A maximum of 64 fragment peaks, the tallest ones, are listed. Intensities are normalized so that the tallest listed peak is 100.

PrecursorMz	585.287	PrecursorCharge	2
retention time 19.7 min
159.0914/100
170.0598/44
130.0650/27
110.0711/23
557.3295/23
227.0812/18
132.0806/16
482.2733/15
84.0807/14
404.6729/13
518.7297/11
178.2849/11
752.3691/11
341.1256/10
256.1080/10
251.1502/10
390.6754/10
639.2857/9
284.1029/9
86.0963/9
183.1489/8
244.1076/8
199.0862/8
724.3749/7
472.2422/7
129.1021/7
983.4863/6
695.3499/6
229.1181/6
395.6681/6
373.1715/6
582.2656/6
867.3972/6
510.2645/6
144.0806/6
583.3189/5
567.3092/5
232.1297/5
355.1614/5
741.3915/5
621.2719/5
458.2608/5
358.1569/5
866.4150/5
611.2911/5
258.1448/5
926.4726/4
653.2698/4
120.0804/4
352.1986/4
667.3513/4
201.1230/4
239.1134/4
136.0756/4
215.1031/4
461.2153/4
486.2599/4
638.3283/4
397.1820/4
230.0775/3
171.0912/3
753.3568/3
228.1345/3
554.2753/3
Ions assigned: no assignments
Candidates, best first: none found
Neutral mass: 1168.559 Da

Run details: The sample derives from Homo sapiens. Conditioned media from leader and follower cultures; label-free LC-MS/MS proteomics on Orbitrap Fusion Lumos, searched against human UniProtKB/Swiss-Prot. The sample: material: conditioned medium; strain: leader subpopulation. Proteolytic enzyme: trypsin. Spectra were recorded on Thermo Orbitrap Fusion Lumos Tribrid using HCD fragmentation.